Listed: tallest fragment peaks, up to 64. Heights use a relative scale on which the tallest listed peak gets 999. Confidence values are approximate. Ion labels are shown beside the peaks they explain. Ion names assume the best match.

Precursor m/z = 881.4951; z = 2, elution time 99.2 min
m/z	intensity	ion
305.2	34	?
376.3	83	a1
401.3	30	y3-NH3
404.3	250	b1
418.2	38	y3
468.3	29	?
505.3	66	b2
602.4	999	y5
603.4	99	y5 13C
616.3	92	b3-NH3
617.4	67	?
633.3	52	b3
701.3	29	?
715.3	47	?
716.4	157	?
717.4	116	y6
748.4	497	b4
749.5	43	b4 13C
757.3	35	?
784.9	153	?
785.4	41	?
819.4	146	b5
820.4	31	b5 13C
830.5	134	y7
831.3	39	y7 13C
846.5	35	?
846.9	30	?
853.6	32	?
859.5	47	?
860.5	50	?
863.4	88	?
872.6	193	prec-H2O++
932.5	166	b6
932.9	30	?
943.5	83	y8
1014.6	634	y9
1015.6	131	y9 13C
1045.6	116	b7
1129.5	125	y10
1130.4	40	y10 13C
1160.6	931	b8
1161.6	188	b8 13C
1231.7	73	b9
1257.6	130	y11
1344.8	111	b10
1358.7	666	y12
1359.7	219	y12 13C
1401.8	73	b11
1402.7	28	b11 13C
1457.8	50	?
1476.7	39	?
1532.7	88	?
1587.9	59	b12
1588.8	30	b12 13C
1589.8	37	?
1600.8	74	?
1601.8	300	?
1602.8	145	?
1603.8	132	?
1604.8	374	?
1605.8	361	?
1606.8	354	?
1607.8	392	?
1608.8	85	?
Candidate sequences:
  (tmtpro)-VTQDAILDALGWR (99%)
PTMs: a TMTpro tag on the N-terminus
Calculated monoisotopic mass: 1760.9746 Da
Precursor error: +0.6 ppm
Matched intensity: 67%
Bond coverage: 12 of 12
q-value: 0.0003
Precursor neutral mass: 1760.976 Da

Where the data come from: Organism: Streptomyces formicae. The study examines how the formicamycin biosynthetic gene cluster in Streptomyces formicae is regulated by its pathway-specific regulators, including the redox-sensitive MarR-family repressor ForJ. Whole-cell proteomics compared wild type with a forJ deletion mutant grown on solid medium, using TMT16plex multiplexing with high-pH reversed-phase fractionation. Conditions of this sample: material: whole-cell biomass; medium: SFM agar; time: 5 days growth. The digestion used trypsin. Instrument = Orbitrap Eclipse; fragmentation = CID. Expect fragment mass errors of up to 0.5 m/z.